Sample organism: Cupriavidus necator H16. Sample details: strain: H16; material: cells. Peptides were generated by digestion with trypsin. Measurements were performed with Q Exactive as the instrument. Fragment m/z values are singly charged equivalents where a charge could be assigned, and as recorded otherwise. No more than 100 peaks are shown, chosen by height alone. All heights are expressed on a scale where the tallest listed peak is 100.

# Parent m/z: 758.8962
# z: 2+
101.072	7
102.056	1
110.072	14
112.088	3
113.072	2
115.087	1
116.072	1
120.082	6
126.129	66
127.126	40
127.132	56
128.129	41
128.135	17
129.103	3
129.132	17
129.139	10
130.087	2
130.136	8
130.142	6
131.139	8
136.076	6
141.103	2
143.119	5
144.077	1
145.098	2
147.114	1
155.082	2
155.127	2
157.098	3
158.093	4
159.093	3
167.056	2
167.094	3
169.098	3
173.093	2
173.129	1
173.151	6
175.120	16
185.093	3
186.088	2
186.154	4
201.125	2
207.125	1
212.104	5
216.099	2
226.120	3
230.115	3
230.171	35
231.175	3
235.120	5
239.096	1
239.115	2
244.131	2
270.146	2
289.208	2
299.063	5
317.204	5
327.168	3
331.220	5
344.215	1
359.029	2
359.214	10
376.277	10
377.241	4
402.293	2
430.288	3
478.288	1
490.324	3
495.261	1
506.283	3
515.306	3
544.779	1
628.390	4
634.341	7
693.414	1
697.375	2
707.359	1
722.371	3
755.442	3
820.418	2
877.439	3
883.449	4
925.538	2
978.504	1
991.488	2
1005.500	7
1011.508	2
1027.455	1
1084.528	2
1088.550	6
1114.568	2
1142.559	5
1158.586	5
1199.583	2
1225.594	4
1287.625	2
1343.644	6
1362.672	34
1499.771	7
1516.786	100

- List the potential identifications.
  {"(+229.16)-EFQWGQHTVR": "99%"}

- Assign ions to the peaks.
  1516.786 = precursor; 126.129 = reporter ion; 127.132 = reporter ion; 128.129 = reporter ion; 127.126 = reporter ion; 230.171 = intact tag; 128.135 = reporter ion; 129.132 = reporter ion; 175.120 = y1; 110.072 = imm(H); 359.214 = b1; 129.139 = reporter ion; 130.136 = reporter ion; 131.139 = reporter ion; 634.341 = b3; 101.072 = imm(Q); 1005.500 = b6; 130.142 = reporter ion; 120.082 = imm(F); 1158.586 = y9; 331.220 = a1; 1142.559 = b7; 883.449 = y7; 1225.594 = b8-H2O; 158.093 = y1-NH3; 231.175 = intact tag 13C; 112.088 = imm(R-NH3); 506.283 = b2; 877.439 = b5; 159.093 = imm(W); 697.375 = y6; 820.418 = b4; 1011.508 = y8; 1114.568 = a7; 102.056 = imm(E); 478.288 = a2; 495.261 = y4-NH3